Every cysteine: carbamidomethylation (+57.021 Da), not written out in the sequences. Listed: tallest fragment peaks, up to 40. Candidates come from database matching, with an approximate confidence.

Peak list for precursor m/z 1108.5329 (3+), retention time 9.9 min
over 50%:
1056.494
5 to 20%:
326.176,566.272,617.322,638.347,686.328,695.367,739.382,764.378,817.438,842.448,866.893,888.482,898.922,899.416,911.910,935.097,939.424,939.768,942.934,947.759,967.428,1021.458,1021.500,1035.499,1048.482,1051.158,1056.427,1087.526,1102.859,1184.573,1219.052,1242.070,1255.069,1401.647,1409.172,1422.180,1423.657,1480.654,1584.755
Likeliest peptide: GVPIDGVGFQCHFIN[Deamidated]GM[Oxidation]SPEYLASIDQNIK
How sure: likely
Other candidates: -
Neutral mass: 3322.577 Da
Labelled peaks: y(5) = 617.322; b(7) = 638.347; b(8) = 695.367; y(13)++ = 739.382; b(14)++ = 764.378; y(7) = 817.438; b(9) = 842.448; y(8) = 888.482; y(16)++ = 898.922; y(16)++ iso1 = 899.416; b(18)++ = 967.428; y(28)+++ = 1056.494; precursor-NH3+++ = 1102.859

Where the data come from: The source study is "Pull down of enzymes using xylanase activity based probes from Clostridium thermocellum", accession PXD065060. In terms of species, the sample is from Acetivibrio thermocellus DSM 2360. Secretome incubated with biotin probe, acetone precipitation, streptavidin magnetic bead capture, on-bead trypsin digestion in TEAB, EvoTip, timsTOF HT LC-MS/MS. The sample: strain: DSM 2360; material: secretome; medium: MTC medium with cellobiose. Proteolysis: trypsin. Instrument for these spectra: timsTOF HT.